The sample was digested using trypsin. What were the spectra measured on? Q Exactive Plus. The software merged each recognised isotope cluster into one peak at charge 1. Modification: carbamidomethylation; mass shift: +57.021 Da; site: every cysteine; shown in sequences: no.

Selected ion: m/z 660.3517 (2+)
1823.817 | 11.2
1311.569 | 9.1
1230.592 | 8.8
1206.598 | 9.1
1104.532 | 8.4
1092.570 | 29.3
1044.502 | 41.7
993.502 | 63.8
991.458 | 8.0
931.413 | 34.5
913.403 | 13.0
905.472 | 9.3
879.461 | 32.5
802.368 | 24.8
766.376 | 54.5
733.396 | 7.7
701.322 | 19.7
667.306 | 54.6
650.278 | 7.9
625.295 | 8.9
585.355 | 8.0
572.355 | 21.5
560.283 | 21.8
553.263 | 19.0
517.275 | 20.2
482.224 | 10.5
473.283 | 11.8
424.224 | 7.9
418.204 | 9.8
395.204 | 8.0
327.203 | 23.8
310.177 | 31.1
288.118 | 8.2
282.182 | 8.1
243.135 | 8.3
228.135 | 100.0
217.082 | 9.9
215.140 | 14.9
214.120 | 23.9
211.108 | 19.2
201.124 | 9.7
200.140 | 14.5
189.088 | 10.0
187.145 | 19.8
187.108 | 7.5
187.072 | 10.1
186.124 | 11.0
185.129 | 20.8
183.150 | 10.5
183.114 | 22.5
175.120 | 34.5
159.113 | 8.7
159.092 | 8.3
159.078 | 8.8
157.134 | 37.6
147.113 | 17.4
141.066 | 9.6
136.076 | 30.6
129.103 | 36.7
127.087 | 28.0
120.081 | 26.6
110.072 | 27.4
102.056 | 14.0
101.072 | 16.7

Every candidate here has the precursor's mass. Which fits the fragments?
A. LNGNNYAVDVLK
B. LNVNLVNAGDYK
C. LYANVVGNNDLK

Answer: B (LNVNLVNAGDYK).

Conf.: 99%
What each peak is: 147.113: y1+; 310.177: y2+; 482.224: y4+; 553.263: y5+; 667.306: y6+; 766.376: y7+; 879.461: y8+; 993.502: y9+; 1092.570: y10+; 228.135: b2+; 327.203: b3+; 129.103: y1-H2O+; 650.278: y6-NH3+; 211.108: b2-NH3+; 424.224: b4-NH3+; 200.140: a2+; 186.124: int. NV-CO; 214.120: int. NV; 136.076: immonium Y